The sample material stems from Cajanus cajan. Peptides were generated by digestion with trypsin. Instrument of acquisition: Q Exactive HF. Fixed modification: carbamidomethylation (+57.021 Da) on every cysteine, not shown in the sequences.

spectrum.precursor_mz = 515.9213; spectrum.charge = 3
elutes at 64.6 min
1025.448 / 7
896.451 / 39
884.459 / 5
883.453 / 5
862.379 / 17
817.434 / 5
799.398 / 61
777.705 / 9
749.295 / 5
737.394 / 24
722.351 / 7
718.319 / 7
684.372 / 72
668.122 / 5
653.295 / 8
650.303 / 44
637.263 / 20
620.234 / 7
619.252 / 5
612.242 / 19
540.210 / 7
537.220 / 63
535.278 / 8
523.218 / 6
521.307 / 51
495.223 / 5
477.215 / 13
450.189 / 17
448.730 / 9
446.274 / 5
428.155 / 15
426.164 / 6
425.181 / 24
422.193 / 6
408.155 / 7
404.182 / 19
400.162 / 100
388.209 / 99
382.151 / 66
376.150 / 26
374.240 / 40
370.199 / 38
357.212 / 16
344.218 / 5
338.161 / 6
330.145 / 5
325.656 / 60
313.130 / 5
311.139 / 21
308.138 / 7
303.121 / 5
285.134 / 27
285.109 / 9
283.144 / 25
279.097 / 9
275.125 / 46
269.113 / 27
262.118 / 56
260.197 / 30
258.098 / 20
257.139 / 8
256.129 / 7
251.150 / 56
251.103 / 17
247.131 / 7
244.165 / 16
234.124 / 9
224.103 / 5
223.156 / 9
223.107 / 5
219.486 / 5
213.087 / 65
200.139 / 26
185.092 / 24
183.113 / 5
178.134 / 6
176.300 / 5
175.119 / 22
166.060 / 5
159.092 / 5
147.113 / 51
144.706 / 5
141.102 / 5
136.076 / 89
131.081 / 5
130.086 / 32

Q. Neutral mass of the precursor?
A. Neutral mass = 3 × (m/z − 1.00728) = 1544.742 Da.

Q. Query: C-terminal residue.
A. K, that is, lysine.

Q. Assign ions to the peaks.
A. y1-NH3 = 130.086, imm. Y = 136.076, y1 = 147.113, internal-DP-CO = 185.092, internal-DP = 213.087, a2 = 223.156, internal-FN-CO = 234.124, internal-HH-CO = 247.131, internal-DY-CO = 251.103, b2 = 251.150, internal-HF-CO = 257.139, y2 = 260.197, internal-FN = 262.118, internal-HH = 275.125, internal-DY = 279.097, internal-YF-CO = 283.144, internal-HF = 285.134, internal-YF = 311.139, b5^2 = 325.656, y3-NH3 = 357.212, b3-H2O = 370.199, y3 = 374.240, internal-PDY = 376.150, b3 = 388.209, internal-HFD = 400.162, internal-HHF = 422.193, internal-YFN = 425.181, internal-DYF = 426.164, y7^2 = 448.730, y4 = 521.307, internal-PDYF = 523.218, b4 = 535.278, internal-HHFD = 537.220, internal-DYFN = 540.210, internal-PDYFN = 637.263, b5 = 650.303, y5 = 684.372, y6 = 799.398, b7 = 862.379, y7 = 896.451, b8 = 1025.448

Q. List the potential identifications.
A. LHHFDPDYFNIK, secure